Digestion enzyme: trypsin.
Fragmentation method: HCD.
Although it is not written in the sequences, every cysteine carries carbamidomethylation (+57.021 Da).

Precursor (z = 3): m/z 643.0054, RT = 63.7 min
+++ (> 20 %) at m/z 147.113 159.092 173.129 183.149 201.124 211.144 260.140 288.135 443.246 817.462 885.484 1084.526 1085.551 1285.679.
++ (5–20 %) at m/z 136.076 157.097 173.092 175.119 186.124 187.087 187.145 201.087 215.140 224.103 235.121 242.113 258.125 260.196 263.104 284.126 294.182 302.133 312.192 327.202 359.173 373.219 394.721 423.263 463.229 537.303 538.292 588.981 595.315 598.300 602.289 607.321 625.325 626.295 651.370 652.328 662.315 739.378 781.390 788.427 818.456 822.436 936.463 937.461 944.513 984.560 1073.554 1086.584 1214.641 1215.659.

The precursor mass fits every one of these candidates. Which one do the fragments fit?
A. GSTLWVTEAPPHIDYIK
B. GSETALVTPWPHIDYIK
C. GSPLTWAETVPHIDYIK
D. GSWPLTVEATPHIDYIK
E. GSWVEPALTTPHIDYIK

Result: C, GSPLTWAETVPHIDYIK. A count of matched b and y ions gives 9 for A, 9 for B, 13 for C, 10 for D and 9 for E.

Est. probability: 99%
Peak annotations: [(136.076, "imm(Y)"), (147.113, "y1"), (159.092, "imm(W)"), (224.103, "b3-H2O"), (242.113, "b3"), (260.196, "y2"), (284.126, "internal AET-H2O"), (294.182, "internal PLT-H2O"), (302.133, "internal AET"), (312.192, "internal PLT"), (359.173, "internal TWA"), (394.721, "y6 2+"), (423.263, "y3"), (443.246, "y7 2+"), (463.229, "internal PHID"), (538.292, "y4"), (626.295, "internal PHIDY"), (651.370, "y5"), (739.378, "internal PHIDYI"), (788.427, "y6"), (885.484, "y7"), (984.560, "y8"), (1214.641, "y10"), (1285.679, "y11")]